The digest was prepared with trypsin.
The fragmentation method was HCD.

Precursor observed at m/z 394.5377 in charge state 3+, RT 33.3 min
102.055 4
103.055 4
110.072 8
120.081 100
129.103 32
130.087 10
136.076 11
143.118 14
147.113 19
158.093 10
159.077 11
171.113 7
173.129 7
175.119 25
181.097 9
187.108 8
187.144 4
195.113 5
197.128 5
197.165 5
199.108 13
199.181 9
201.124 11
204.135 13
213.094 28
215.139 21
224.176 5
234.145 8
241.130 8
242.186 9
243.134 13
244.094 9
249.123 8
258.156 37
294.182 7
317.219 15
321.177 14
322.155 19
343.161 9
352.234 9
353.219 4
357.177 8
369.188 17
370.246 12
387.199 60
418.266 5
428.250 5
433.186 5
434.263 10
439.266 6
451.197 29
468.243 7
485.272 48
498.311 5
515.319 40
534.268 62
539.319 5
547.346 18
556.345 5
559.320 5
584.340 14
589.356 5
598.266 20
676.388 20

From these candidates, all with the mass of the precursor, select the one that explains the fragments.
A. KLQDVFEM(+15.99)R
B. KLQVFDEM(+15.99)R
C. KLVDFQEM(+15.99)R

The answer is KLQDVFEM(+15.99)R, option A. b and y ions with a match: 8 for A, 5 for B and 4 for C.

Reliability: 0.99
Peak labels:
Imm-E	102.055
Imm-F	120.081
y1-NH3	158.093
y1	175.119
b2-H2O	224.176
b2	242.186
y2-CH4SO	258.156
y2	322.155
internal QDV	343.161
b3-H2O	352.234
b3-NH3	353.219
internal LQD	357.177
b3	370.246
y3-CH4SO	387.199
y3-H2O	433.186
y3	451.197
b4-NH3	468.243
b4	485.272
y4-CH4SO	534.268
a5	556.345
b5	584.340
y4	598.266